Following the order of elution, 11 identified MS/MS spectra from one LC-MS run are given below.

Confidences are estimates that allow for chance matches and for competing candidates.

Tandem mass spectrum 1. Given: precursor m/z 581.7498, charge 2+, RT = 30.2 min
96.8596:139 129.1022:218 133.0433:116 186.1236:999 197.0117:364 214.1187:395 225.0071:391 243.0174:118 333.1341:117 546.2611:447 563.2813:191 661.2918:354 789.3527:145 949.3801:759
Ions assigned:
546.2611  y(6)
661.2918  y(7)
789.3527  y(8)
949.3801  y(9)
214.1187  b(2)
186.1236  a(2)
133.0433  immonium C(cam)
Hits:
#1 NVC(cam)QDADAGGR | 90%

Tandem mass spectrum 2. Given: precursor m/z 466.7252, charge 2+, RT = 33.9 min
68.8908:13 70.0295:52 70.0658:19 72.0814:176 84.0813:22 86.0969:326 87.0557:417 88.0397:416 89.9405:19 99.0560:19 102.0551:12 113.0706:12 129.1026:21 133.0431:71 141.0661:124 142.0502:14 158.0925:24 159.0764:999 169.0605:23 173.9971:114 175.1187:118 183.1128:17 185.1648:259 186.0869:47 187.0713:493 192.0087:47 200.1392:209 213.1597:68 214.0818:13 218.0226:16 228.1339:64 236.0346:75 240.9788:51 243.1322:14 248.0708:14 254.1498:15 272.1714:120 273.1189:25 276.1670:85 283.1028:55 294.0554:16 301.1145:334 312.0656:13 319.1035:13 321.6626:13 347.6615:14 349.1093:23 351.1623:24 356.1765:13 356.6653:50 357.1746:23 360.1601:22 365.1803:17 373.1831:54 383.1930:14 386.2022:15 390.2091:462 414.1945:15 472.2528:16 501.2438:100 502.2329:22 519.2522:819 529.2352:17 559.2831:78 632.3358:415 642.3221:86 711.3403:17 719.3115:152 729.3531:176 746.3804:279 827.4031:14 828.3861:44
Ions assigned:
175.1187  y(1)
276.1670  y(2)
390.2091  y(3)
519.2522  y(4)
632.3358  y(5)
746.3804  y(6)
187.0713  b(2)
301.1145  b(3)
414.1945  b(4)
158.0925  y(1)-NH3
373.1831  y(3)-NH3
501.2438  y(4)-H2O
729.3531  y(6)-NH3
365.1803  y(6)-NH3 2+
169.0605  b(2)-H2O
283.1028  b(3)-H2O
88.0397  a(1)
159.0764  a(2)
273.1189  a(3)
386.2022  a(4)
186.0869  int. AN
200.1392  int. NL-CO
228.1339  int. NL
243.1322  int. LE
357.1746  int. NLE
86.0969  immonium L/I
87.0557  immonium N
102.0551  immonium E
Hits:
#1 DANLENTR | 99%

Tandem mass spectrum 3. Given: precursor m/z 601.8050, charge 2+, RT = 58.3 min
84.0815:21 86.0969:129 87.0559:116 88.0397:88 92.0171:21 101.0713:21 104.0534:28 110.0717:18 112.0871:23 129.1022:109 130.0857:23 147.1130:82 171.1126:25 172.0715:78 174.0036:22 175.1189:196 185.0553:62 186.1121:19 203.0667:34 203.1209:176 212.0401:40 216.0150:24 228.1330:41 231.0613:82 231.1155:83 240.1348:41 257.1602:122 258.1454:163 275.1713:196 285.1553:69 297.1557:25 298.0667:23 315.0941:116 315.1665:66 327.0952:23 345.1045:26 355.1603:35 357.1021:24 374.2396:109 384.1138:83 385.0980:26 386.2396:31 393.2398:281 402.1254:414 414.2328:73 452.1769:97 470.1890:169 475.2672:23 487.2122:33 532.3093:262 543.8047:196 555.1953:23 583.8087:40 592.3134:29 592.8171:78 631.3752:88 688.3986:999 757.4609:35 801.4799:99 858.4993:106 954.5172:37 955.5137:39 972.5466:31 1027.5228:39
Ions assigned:
147.1130  y(1)
275.1713  y(2)
374.2396  y(3)
532.3093  y(5)
631.3752  y(6)
688.3986  y(7)
801.4799  y(8)
858.4993  y(9)
972.5466  y(10)
231.0613  b(2)
345.1045  b(3)
402.1254  b(4)
129.1022  y(1)-H2O
130.0857  y(1)-NH3
257.1602  y(2)-H2O
258.1454  y(2)-NH3
955.5137  y(10)-NH3
327.0952  b(3)-H2O
384.1138  b(4)-H2O
385.0980  b(4)-NH3
88.0397  a(1)
203.0667  a(2)
171.1126  int. GI
172.0715  int. NG
228.1330  int. VQ
285.1553  int. NGI
315.1665  int. GVSA
84.0815  immonium K-NH3
86.0969  immonium L/I
87.0559  immonium N
101.0713  immonium Q
Hits:
#1 DDNGIGVSAVQK | 99%

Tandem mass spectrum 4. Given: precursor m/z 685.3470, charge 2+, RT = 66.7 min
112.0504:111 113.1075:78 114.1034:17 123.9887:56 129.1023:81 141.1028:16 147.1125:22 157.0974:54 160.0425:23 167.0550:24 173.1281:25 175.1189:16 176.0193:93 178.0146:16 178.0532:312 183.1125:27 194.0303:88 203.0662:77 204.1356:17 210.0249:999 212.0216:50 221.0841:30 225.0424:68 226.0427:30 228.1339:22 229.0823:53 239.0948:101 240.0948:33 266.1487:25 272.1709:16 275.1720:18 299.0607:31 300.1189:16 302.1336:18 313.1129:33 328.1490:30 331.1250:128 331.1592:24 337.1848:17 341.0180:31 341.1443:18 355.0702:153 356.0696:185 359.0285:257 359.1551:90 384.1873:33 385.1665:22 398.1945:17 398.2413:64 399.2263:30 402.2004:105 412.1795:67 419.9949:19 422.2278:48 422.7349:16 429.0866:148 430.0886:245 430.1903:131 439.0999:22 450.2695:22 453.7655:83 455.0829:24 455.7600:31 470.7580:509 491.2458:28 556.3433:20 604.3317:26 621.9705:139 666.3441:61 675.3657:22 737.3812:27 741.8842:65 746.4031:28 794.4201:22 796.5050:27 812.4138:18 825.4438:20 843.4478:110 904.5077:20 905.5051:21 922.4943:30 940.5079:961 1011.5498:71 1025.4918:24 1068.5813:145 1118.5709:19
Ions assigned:
147.1125  y(1)
204.1356  y(2)
275.1720  y(3)
491.2458  y(5)
604.3317  y(6)
675.3657  y(7)
746.4031  y(8)
843.4478  y(9)
422.2278  y(9) 2+
940.5079  y(10)
470.7580  y(10) 2+
1011.5498  y(11)
203.0662  b(2)
302.1336  b(3)
359.1551  b(4)
430.1903  b(5)
129.1023  y(1)-H2O
825.4438  y(9)-H2O
922.4943  y(10)-H2O
341.1443  b(4)-H2O
412.1795  b(5)-H2O
331.1592  a(4)
402.2004  a(5)
228.1339  int. VGA
266.1487  int. APP
337.1848  int. APPA
450.2695  int. PPAAL
Hits:
#1 SDVGAPPAALSEAGK | 90%

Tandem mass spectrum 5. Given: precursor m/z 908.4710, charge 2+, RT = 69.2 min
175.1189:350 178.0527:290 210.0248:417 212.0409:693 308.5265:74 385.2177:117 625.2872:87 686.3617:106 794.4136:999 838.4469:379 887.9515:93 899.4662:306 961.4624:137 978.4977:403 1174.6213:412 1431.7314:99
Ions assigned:
175.1189  y(1)
978.4977  y(8)
1174.6213  y(10)
1431.7314  y(12)
794.4136  y(13) 2+
385.2177  b(3)
838.4469  b(7)
961.4624  y(8)-NH3
625.2872  b(5)-NH3
899.4662  prec-H2O 2+
Hits:
#1 IDREQPVPLSYSQQR | 90%

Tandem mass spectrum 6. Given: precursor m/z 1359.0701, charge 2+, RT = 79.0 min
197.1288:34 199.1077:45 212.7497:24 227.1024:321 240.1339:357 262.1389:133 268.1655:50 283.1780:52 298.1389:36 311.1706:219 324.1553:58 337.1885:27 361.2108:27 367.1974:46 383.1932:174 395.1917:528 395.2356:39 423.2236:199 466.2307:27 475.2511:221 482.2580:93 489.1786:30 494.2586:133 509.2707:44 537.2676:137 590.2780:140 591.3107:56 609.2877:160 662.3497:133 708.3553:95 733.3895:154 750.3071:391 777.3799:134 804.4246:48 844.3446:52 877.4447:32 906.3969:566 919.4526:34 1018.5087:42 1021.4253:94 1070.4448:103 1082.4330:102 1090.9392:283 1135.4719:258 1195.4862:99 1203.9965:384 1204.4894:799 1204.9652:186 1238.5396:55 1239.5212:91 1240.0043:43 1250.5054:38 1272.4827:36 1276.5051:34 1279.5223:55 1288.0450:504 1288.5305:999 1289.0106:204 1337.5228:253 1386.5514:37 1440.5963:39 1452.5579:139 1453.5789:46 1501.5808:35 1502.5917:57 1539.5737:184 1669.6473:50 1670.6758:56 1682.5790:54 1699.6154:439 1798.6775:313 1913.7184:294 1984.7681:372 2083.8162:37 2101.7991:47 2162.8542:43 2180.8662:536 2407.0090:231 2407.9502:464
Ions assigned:
262.1389  y(2)
361.2108  y(3)
475.2511  y(4)
590.2780  y(5)
750.3071  y(6)
906.3969  y(8)
1021.4253  y(9)
1135.4719  y(10)
1250.5054  y(11)
1337.5228  y(12)
1452.5579  y(13)
1539.5737  y(14)
1699.6154  y(15)
1798.6775  y(16)
1913.7184  y(17)
1984.7681  y(18)
2083.8162  y(19)
2180.8662  y(20)
1090.9392  y(20) 2+
1203.9965  y(22) 2+
1239.5212  y(23) 2+
1288.0450  y(24) 2+
240.1339  b(3)
311.1706  b(4)
537.2676  b(6)
733.3895  b(8)
804.4246  b(9)
919.4526  b(10)
1018.5087  b(11)
1682.5790  y(15)-NH3
2162.8542  y(20)-H2O
1082.4330  y(20)-NH3 2+
1195.4862  y(22)-NH3 2+
1279.5223  y(24)-NH3 2+
283.1780  a(4)
509.2707  a(6)
197.1288  int. PV
199.1077  int. PE-CO
227.1024  int. PE
268.1655  int. PVA
298.1389  int. APE
324.1553  int. PEP
337.1885  int. APAP
383.1932  int. PVAD
395.1917  int. PAPE
423.2236  int. PEPV
482.2580  int. PVADV
489.1786  int. VC(cam)DN
494.2586  int. PEPVA
591.3107  int. PAPEPV
609.2877  int. PEPVAD
1204.4894  y(22) 2+ isotope
Hits:
#1 AAPAPEPVADVC(cam)SDSDNDGVC(cam)DNVDK | 99%

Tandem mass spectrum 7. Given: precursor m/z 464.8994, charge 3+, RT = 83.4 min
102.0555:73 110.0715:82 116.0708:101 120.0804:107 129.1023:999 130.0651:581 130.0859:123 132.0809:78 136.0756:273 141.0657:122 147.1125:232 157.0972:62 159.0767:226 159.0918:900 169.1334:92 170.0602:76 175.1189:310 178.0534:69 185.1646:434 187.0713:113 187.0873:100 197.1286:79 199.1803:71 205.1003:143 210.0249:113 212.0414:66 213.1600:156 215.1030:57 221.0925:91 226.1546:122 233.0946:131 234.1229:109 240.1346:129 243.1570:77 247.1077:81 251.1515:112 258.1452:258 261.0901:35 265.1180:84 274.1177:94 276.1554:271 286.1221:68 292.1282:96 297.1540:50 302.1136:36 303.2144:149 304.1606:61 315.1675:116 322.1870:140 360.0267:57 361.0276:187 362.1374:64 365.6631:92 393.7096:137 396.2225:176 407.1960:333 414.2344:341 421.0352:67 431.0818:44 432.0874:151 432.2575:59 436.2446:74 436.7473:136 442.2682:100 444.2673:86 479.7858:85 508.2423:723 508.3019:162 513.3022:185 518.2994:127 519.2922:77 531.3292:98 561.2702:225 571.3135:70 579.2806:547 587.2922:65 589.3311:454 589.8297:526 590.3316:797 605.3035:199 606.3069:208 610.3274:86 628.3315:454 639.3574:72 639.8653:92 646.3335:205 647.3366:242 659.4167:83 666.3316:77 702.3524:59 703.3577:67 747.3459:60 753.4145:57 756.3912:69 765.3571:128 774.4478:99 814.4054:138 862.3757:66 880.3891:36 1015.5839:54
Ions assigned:
147.1125  y(1)
276.1554  y(2)
407.1960  y(3)
508.2423  y(4)
579.2806  y(5)
765.3571  y(6)
880.3891  y(7)
187.0713  b(2)
315.1675  b(3)
414.2344  b(4)
513.3022  b(5)
628.3315  b(6)
814.4054  b(7)
129.1023  y(1)-H2O
130.0859  y(1)-NH3
258.1452  y(2)-H2O
561.2702  y(5)-H2O
747.3459  y(6)-H2O
862.3757  y(7)-H2O
297.1540  b(3)-H2O
396.2225  b(4)-H2O
159.0767  a(2)
362.1374  int. TME
442.2682  int. KVVD
102.0555  immonium E
159.0918  immonium W
Hits:
#1 GEKVVDWATMEK | 99%
Probable second peptide in the scan: LHAPADPVATLER/3 at m/z 463.92, with y(1) 175.1189, b(2) 251.1515, y(2) 304.1606, b(3) 322.1870, y(5) 589.3311, b(6) 605.3035, b(7) 702.3524

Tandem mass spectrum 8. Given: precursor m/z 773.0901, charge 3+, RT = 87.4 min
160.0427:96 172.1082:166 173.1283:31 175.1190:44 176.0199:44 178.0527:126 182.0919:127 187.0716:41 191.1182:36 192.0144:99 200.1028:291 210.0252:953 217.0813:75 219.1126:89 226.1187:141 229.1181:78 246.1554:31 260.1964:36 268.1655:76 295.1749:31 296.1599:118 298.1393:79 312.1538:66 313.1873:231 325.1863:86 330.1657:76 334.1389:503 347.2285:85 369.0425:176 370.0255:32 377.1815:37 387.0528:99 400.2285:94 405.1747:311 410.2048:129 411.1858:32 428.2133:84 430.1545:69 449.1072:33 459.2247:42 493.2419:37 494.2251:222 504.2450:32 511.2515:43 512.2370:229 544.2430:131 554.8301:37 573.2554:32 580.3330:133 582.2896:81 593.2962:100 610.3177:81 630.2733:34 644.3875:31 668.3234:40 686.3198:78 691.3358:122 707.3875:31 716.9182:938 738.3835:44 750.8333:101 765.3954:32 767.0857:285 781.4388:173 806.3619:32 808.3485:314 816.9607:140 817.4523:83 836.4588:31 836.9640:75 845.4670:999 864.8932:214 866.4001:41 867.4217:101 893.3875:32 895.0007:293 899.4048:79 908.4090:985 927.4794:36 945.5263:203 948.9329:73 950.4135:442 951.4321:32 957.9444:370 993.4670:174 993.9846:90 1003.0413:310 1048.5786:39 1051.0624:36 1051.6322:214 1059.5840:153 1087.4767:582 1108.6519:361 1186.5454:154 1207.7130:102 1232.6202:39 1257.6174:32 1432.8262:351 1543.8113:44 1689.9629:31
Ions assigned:
260.1964  y(2)
347.2285  y(3)
1051.6322  y(10)
1108.6519  y(11)
554.8301  y(11) 2+
1207.7130  y(12)
1432.8262  y(14)
716.9182  y(14) 2+
781.4388  y(15) 2+
816.9607  y(16) 2+
845.4670  y(17) 2+
895.0007  y(18) 2+
945.5263  y(19) 2+
1003.0413  y(20) 2+
1059.5840  y(21) 2+
200.1028  b(2)
313.1873  b(3)
428.2133  b(4)
836.4588  y(17)-H2O 2+
836.9640  y(17)-NH3 2+
1051.0624  y(21)-NH3 2+
182.0919  b(2)-H2O
295.1749  b(3)-H2O
296.1599  b(3)-NH3
410.2048  b(4)-H2O
411.1858  b(4)-NH3
511.2515  b(5)-H2O
512.2370  b(5)-NH3
610.3177  b(6)-H2O
668.3234  b(7)-NH3
738.3835  b(8)-H2O
867.4217  b(9)-H2O
172.1082  a(2)
767.0857  prec-H2O 3+
217.0813  int. DT
226.1187  int. PQ
229.1181  int. ID
298.1393  int. AEP
312.1538  int. IDT-H2O
325.1863  int. PQV
330.1657  int. IDT
Hits:
#1 QAIDTVGAEPQVGPGPRPSISIK | 99%

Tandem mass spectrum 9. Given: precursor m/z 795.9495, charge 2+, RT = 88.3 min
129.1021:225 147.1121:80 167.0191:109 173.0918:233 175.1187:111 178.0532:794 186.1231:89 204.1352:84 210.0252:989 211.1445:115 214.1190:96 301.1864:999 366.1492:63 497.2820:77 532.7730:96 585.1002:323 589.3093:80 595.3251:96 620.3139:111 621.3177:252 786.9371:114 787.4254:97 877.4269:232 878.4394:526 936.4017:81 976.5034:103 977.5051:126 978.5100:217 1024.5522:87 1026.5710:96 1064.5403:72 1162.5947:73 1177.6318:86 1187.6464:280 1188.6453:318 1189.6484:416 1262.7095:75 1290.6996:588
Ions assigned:
147.1121  y(1)
204.1352  y(2)
301.1864  y(3)
1064.5403  b(10)
532.7730  b(10) 2+
1177.6318  b(11)
589.3093  b(11) 2+
1290.6996  b(12)
129.1021  y(1)-H2O
186.1231  y(2)-H2O
877.4269  y(8)-NH3
976.5034  y(9)-NH3
1189.6484  y(11)-H2O
595.3251  y(11)-H2O 2+
1262.7095  a(12)
786.9371  prec-H2O 2+
787.4254  prec-NH3 2+
977.5051  y(9)-NH3 isotope
Hits:
#1 KPTGTLVHDDLLPGK | 90%

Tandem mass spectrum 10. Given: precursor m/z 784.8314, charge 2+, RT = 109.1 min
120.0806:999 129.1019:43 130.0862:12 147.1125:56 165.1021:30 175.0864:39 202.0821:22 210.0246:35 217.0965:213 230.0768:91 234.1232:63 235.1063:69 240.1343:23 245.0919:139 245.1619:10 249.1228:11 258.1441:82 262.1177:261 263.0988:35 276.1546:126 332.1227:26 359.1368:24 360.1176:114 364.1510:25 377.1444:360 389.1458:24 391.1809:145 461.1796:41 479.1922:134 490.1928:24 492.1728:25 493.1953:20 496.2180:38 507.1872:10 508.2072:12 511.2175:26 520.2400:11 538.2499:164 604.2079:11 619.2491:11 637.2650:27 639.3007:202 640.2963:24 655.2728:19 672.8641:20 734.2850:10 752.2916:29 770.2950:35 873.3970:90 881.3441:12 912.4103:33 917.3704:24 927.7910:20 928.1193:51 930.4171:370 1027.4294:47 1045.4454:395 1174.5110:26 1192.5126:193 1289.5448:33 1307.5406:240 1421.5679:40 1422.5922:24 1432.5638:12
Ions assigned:
147.1125  y(1)
276.1546  y(2)
391.1809  y(3)
538.2499  y(4)
639.3007  y(5)
873.3970  y(7)
930.4171  y(8)
1045.4454  y(9)
1192.5126  y(10)
1307.5406  y(11)
262.1177  b(2)
377.1444  b(3)
129.1019  y(1)-H2O
130.0862  y(1)-NH3
258.1441  y(2)-H2O
520.2400  y(4)-H2O
912.4103  y(8)-H2O
1027.4294  y(9)-H2O
1174.5110  y(10)-H2O
245.0919  b(2)-NH3
359.1368  b(3)-H2O
360.1176  b(3)-NH3
507.1872  b(4)-NH3
234.1232  a(2)
202.0821  int. ND-CO
217.0965  int. SF-H2O
230.0768  int. ND
235.1063  int. SF
249.1228  int. FT
364.1510  int. TFD
492.1728  int. NDFD
493.1953  int. TFDE
511.2175  int. FTFD
120.0806  immonium F
Hits:
#1 FNDFDGSFTFDEK | 99%

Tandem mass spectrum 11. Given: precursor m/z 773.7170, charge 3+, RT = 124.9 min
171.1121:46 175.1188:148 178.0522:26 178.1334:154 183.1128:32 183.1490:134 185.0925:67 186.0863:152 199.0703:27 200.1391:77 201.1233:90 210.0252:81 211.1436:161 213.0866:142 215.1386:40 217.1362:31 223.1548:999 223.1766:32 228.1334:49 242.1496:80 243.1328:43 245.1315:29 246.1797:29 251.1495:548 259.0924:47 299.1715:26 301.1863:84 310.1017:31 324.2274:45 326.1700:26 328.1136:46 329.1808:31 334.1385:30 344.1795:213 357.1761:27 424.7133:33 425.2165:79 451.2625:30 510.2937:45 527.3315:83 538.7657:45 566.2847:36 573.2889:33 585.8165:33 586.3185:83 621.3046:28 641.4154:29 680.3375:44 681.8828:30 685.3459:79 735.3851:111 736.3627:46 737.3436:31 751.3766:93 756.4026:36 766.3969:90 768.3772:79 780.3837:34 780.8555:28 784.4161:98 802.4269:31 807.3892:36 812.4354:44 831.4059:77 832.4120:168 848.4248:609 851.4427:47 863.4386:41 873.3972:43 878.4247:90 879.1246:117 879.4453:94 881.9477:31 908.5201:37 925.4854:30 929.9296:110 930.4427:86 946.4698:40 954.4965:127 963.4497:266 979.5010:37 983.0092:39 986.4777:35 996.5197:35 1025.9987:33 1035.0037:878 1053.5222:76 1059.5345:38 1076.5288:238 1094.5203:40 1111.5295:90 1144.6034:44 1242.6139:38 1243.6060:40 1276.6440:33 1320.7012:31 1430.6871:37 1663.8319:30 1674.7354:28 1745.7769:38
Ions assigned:
246.1797  y(2)
621.3046  y(6)
768.3772  y(7)
1053.5222  y(9)
1430.6871  y(12)
1674.7354  y(14)
1745.7769  y(15)
873.3972  y(15) 2+
929.9296  y(16) 2+
986.4777  y(17) 2+
1035.0037  y(18) 2+
251.1495  b(2)
878.4247  b(15) 2+
1025.9987  y(18)-H2O 2+
223.1548  a(2)
324.2274  int. IPI
334.1385  int. EFG
510.2937  int. PIIAD
Hits:
#1 HIPIIADEYVDREFGTGC(cam)VK | 95%
Probable second peptide in the scan: QLSAGDLVEESLLDPANDYLR/3 at m/z 773.39, with y(1) 175.1188, b(2) 242.1496, b(3) 329.1808, y(3) 451.2625, y(5) 680.3375, y(6) 751.3766, b(8) 784.4161, y(7) 848.4248, y(8) 963.4497, b(12) 1242.6139

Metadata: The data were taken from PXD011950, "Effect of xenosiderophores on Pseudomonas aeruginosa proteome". The sample was sourced from Pseudomonas aeruginosa PAO1. Cells lysed by sonication; protein precipitated with ammonium acetate in methanol, reduced, alkylated and digested with trypsin; nanoLC-MS/MS on an EASY-nLC 1000 with a Q Exactive Plus, label-free shotgun proteomics. Recorded for this sample: strain: PAO1; material: cell lysate; medium: iron-starvation medium. The peptides result from digestion with trypsin.